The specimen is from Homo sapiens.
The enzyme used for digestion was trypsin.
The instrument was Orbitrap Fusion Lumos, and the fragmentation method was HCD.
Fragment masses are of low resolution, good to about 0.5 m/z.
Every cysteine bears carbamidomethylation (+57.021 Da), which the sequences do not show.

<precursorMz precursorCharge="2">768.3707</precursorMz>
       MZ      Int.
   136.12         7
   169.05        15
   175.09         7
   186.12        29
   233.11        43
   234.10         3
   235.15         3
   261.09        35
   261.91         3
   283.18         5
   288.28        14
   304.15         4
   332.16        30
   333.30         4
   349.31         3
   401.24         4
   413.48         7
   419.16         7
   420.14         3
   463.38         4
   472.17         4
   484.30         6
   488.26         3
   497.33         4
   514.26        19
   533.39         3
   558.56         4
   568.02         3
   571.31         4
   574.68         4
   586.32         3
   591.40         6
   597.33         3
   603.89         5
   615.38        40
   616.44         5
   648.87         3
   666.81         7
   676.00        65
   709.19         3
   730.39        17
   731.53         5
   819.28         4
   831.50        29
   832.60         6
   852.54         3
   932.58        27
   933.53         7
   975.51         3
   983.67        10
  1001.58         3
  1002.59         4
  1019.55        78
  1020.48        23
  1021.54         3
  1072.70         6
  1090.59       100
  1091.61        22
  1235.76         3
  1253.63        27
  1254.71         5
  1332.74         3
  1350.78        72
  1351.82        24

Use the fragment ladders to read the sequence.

Precursor m/z 768.3707, charge 2+, neutral mass 1534.727 Da.

y series read C-terminus first; origin at water plus a proton (19.018):
y1 175.09: +156.07 = R
y2 288.28: +113.19 = L/I
y4 514.26: +225.98 = maybe E + P, or L/I + L/I; order not shown
y5 615.38: +101.12 = T
y6 730.39: +115.01 = D
y7 831.50: +101.11 = T
y8 932.58: +101.08 = T
y9 1019.55: +86.97 = S
y10 1090.59: +71.04 = A
y11 1253.63: +163.04 = Y
y12 1350.78: +97.15 = P
Difference between MH+ and the last y ion: 184.95 = maybe A + N, or G + K/Q; order not shown

b ladder from the N-terminus, baseline proton = 1.007:
b2 186.12: +185.11 = maybe A + N, or G + K/Q; order not shown
b3 283.18: +97.06 = P

Reading, N- to C-terminus: [gap 185.11]PYASTTDT[gap 225.98]LR (unresolved stretches are given as masses). I and L are not distinguished.

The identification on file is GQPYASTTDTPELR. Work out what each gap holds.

185.11 = GQ (calculated 185.080)
225.98 = PE (calculated 226.095)
Total: 1534.726 Da calculated, 1534.727 Da from the precursor.

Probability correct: 0.99
Labelled peaks: {"175.09": "y1+ +R", "288.28": "y2+ +L", "514.26": "y4+ +PE", "615.38": "y5+ +T", "730.39": "y6+ +D", "831.50": "y7+ +T", "932.58": "y8+ +T", "1019.55": "y9+ +S", "1090.59": "y10+ +A", "1253.63": "y11+ +Y", "1350.78": "y12+ +P", "676.00": "y12++", "186.12": "b2+ +GQ", "283.18": "b3+ +P", "497.33": "y4-NH3+", "597.33": "y5-H2O+", "1001.58": "y9-H2O+", "1002.59": "y9-NH3+", "1072.70": "y10-H2O+", "1235.76": "y11-H2O+", "1332.74": "y12-H2O+", "169.05": "b2-NH3+", "586.32": "b6-H2O+", "136.12": "immonium Y", "616.44": "y5+ M+1", "731.53": "y6+ M+1", "832.60": "y7+ M+1", "933.53": "y8+ M+1", "1020.48": "y9+ M+1", "1091.61": "y10+ M+1", "1254.71": "y11+ M+1", "1351.82": "y12+ M+1"}